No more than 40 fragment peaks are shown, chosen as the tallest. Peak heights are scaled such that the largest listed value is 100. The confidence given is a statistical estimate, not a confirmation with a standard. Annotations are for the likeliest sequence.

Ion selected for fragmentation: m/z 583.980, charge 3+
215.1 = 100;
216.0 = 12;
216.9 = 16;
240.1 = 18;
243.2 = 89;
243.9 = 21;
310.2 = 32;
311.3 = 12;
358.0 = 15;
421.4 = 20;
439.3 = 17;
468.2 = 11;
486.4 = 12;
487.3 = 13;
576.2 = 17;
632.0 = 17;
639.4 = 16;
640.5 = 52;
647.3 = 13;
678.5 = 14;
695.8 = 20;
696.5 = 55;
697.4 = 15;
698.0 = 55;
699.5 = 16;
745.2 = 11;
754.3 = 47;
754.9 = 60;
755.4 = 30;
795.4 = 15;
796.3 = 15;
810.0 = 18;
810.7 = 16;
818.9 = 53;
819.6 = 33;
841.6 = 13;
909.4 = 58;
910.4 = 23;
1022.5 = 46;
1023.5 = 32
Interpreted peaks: y2 310.2 | y3 439.3 | y5 639.4 | y6 696.5 | y7 795.4 | y8 909.4 | y9 1022.5 | y10++ 576.2 | y11++ 640.5 | y12++ 698.0 | y13++ 754.9 | y14++ 818.9 | b2 243.2 | b7 841.6 | b7++ 421.4 | y14-H2O++ 810.0 | a2 215.1 | y6 13C 697.4 | y8 13C 910.4 | y9 13C 1023.5
Sequence: IELDEKINVGSIEYK
Est. probability: 99%
Formula: C78H128N18O27
Theoretical neutral mass: 1748.9196 Da
Measured neutral mass: 1748.918 Da
Residues the ladder does not order: S11-I12, Y14-K15

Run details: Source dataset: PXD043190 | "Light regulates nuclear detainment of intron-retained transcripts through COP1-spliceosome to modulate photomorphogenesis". Material from Arabidopsis thaliana was analysed. Recorded for this sample: genotype: DCS6 overexpression (YFP tag); treatment: immunoprecipitation bait DCS6 (YFP tag). Protease for the digest: trypsin. Fragmentation: HCD; instrument: Orbitrap Fusion. Fragment m/z values are accurate only to about 0.5.